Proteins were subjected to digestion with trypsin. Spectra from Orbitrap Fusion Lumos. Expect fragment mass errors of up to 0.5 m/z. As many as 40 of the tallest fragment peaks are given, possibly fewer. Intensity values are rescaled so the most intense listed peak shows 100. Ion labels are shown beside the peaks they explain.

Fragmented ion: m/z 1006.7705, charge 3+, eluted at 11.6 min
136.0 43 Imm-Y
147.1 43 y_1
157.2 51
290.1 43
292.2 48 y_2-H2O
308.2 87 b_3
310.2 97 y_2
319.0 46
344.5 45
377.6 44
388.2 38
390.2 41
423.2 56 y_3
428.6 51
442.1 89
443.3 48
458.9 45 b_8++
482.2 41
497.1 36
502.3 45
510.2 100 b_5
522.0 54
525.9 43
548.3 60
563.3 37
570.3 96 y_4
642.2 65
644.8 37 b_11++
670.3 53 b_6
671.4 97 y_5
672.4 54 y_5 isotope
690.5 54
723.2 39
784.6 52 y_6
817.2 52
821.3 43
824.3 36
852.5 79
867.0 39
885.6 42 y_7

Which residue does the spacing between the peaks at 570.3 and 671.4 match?
The gap equals 101.1 and corresponds to threonine (T), which has a residue mass of 101.0.

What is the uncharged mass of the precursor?
Evaluating 3 × (m/z − 1.00728) gives 3017.290 Da.

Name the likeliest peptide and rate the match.
1. LGHMAC(cam)M(ox)VENEC(cam)EDPSQETITFLYK | probable, 90%
2. LGHM(ox)AC(cam)MVENEC(cam)EDPSQETITFLYK | outside chance, 10%

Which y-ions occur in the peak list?
y1, y2, y3, y4, y5, y6 and y7.

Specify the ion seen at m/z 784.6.
The peak at m/z 784.6 belongs to y_6, i.e. the last 6 residues (ITFLYK), charge 1+.